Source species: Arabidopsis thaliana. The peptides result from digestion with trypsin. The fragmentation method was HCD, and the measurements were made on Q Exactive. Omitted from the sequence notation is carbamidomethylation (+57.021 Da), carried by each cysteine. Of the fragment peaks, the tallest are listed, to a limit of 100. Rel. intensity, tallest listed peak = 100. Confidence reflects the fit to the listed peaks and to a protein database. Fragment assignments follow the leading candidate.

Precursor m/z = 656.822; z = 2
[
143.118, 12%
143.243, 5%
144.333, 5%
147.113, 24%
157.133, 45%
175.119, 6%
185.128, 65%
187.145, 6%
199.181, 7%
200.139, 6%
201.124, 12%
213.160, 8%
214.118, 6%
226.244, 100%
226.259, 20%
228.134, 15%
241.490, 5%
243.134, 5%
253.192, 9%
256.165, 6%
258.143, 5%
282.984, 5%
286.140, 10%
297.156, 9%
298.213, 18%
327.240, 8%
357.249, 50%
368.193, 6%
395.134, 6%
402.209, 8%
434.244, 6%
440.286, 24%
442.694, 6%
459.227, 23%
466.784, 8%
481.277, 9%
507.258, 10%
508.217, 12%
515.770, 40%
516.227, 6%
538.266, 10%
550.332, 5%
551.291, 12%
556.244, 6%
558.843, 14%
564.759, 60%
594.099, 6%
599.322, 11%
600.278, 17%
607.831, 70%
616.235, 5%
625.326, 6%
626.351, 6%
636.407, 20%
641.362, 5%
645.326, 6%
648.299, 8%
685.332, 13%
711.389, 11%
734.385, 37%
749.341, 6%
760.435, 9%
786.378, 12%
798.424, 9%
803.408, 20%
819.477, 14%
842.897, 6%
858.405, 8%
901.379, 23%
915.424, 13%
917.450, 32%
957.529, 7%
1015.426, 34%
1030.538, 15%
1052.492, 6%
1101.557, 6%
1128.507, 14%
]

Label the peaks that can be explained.
147.113 is y1 +K, 357.249 is y3 +PL, 538.266 is y4 +T[+79.9663], 734.385 is y6 +PV, 901.379 is y7 +S[+79.9663], 1015.426 is y8 +N, 508.217 is y8(2+), 1128.507 is y9 +L, 564.759 is y9(2+), 600.278 is y10(2+) +A, 185.128 is b2 +LA, 298.213 is b3 +L, 440.286 is y4-H3PO4, 636.407 is y6-H3PO4, 803.408 is y7-H3PO4, 402.209 is y7-H3PO4(2+), 917.450 is y8-H3PO4, 459.227 is y8-H3PO4(2+), 1030.538 is y9-H3PO4, 515.770 is y9-H3PO4(2+), 556.244 is y9-NH3(2+), 551.291 is y10-H3PO4(2+), 481.277 is b5-H3PO4, 858.405 is b8-H3PO4, 157.133 is a2, 607.831 is parent-H3PO4(2+), 648.299 is parent-NH3(2+), 200.139 is int LN-CO, 228.134 is int LN, 395.134 is int LNS[+79.9663]

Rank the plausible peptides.
LALNS[+79.9663]PVT[+79.9663]PLK (high)

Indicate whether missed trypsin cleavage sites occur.
The peptide contains none.

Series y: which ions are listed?
y1, y3, y4, y6, y7, y8, y9 and y10.

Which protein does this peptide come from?
VQ motif-containing protein 19 (VQ19, Q9LDZ1), residues 148 to 158 (other genes whose proteins hold it: 1).